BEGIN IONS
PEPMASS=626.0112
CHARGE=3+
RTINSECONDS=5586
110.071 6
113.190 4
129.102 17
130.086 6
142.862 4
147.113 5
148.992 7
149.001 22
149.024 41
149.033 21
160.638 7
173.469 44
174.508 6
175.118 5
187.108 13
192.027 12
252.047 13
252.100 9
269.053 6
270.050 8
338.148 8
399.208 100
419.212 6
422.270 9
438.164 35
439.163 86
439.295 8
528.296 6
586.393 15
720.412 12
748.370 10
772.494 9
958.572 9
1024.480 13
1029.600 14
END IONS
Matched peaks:
- y1, 147.113
- y6, 586.393
- y7, 772.494
- y8++, 422.270
- y9, 958.572
- y10, 1029.600
- b3, 338.148
- b7, 748.370
- y1-H2O, 129.102
- y1-NH3, 130.086
- immonium H, 110.071
ID: EAHEPLAVADAK[Carboxymethyl]LGGVIK
Match probability: 40%
Measured neutral mass: 1875.012 Da

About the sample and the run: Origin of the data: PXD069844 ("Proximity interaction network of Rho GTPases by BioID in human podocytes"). The sample comes from Homo sapiens. Experimental condition: material: immortalized podocytes, streptavidin pulldown. Peptides were generated by digestion with trypsin. The mass spectrometer was Orbitrap Fusion.